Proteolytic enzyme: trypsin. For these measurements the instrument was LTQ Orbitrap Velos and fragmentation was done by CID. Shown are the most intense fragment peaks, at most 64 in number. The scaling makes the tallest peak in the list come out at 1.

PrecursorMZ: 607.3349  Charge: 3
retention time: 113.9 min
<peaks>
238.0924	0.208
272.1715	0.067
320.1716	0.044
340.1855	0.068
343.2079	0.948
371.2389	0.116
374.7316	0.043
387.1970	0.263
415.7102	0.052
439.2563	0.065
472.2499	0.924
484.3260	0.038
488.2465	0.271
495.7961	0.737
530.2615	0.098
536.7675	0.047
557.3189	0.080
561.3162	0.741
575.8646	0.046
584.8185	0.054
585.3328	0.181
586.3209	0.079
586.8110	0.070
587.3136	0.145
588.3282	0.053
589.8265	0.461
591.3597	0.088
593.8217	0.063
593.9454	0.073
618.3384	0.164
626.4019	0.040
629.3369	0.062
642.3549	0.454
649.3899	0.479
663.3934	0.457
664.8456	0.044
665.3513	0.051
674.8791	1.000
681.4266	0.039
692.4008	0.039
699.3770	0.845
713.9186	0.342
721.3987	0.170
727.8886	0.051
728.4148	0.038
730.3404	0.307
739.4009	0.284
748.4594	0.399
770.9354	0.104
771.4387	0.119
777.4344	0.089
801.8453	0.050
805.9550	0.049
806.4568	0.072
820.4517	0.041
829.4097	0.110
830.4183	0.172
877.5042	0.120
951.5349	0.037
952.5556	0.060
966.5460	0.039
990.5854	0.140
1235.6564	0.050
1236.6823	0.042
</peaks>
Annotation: 343.2079 (y3 +PAR), 472.2499 (y4 +E), 585.3328 (y5 +L), 642.3549 (y6 +G), 699.3770 (y7 +G), 830.4183 (y8 +M), 415.7102 (y8^2), 340.1855 (b3 +PEI), 649.3899 (b6 +PLV), 748.4594 (b7 +V), 877.5042 (b8 +E), 990.5854 (b9 +L), 1235.6564 (b12 +MGG)
Peptide call: PEIPLVVELMGGLEPAR (confidence 99%)
PTMs: none; Monoisotopic mass: 1818.9914 Da; Precursor error: -4.7 ppm; Share of listed intensity explained: 38%; Bond coverage: 10 of 16; Observed mass: 1818.983 Da; Peptide ends: one end was not made by the enzyme; Residues the ladder does not order: P1-I3, P4-V6, P15-R17